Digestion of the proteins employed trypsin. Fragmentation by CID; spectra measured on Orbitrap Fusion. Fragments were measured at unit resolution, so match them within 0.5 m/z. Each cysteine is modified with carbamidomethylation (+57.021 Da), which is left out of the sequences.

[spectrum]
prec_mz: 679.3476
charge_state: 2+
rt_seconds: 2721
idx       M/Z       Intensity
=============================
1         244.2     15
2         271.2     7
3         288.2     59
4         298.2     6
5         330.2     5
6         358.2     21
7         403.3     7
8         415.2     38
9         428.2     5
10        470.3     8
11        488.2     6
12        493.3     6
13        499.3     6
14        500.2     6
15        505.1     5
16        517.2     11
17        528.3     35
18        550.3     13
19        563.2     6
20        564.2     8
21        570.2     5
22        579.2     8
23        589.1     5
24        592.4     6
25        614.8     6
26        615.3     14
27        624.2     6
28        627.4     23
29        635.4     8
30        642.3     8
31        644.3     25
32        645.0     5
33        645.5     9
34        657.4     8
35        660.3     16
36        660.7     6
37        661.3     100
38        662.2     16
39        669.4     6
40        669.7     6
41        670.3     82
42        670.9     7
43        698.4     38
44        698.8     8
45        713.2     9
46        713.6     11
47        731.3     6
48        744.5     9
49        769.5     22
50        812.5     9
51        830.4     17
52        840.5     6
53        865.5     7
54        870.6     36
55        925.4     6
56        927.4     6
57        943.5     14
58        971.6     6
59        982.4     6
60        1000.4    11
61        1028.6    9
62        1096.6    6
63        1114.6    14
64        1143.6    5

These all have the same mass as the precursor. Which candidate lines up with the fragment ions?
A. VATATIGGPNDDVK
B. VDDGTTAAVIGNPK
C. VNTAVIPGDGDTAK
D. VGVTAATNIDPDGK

Answer: B

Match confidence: 99%
Explained peaks: y2 244.2; b3 330.2; y3 358.2; y4 415.2; b5-18 470.3; b5 488.2; y5 528.3; b6 589.1; y6 627.4; b7-18 642.3; b7 660.3; parent-18^2+ 670.3; y7 698.4; b8-18 713.2; b8 731.3; y8 769.5; b9-18 812.5; b9 830.4; y9 870.6; b10-18 925.4; b10 943.5; y10 971.6; b11-18 982.4; b11 1000.4; y11 1028.6; b12-18 1096.6; b12 1114.6; y12 1143.6